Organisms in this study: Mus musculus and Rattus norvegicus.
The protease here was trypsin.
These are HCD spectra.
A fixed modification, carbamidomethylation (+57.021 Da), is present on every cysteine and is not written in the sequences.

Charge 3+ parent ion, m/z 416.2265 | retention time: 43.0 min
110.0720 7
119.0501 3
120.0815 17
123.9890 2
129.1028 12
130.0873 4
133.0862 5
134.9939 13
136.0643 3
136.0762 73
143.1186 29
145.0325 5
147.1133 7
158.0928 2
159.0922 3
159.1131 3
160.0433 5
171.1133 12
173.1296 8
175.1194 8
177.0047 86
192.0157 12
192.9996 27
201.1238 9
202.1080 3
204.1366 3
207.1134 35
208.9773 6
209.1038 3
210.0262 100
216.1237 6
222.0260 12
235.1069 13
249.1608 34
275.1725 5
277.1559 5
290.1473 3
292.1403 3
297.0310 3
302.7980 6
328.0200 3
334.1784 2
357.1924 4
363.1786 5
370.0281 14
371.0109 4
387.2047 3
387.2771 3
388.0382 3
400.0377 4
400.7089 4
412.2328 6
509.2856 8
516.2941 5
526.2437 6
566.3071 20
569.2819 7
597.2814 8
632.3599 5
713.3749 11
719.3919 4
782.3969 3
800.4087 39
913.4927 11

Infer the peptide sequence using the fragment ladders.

Precursor record: m/z 416.2265 | charge 3+ | neutral mass 1245.658 Da.

y ladder as read from the C-terminus, with water plus a proton (19.018) as the base:
y1 147.1133: +128.0955 = K
y2 204.1366: +57.0233 = G
y3 275.1725: +71.0359 = A
y4 412.2328: +137.0603 = H
y5 509.2856: +97.0528 = P
y6 566.3071: +57.0215 = G
y7 713.3749: +147.0678 = F
y8 800.4087: +87.0338 = S
y9 913.4927: +113.0840 = L/I
The last y ion falls 333.17 short of MH+, which corresponds to an unread stretch

Stepping through the b ions from the N-terminus, beginning from a proton (1.007):
b2 171.1133: +170.1060 = maybe A + V, or G + L/I; order not shown
b3 334.1784: +163.0651 = Y

Result: [gap 170.1060]YLSFGPHAGK, incomplete where a mass is shown. Read L as L or I.

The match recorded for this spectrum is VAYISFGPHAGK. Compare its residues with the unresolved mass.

The gap of 170.1060 is VA, calculated 170.106.
Whole peptide: calculated 1245.651 Da, measured 1245.658.

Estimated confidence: 0.99
Peaks accounted for: 110.0720: imm H, 120.0815: imm F, 129.1028: y1-H2O, 130.0873: y1-NH3, 136.0762: imm Y, 143.1186: a2, 147.1133: y1, 171.1133: b2, 204.1366: y2, 275.1725: y3, 292.1403: internal GPH, 334.1784: b3, 357.1924: y7^2, 363.1786: internal GPHA, 400.7089: y8^2, 412.2328: y4, 509.2856: y5, 566.3071: y6, 713.3749: y7, 782.3969: y8-H2O, 800.4087: y8, 913.4927: y9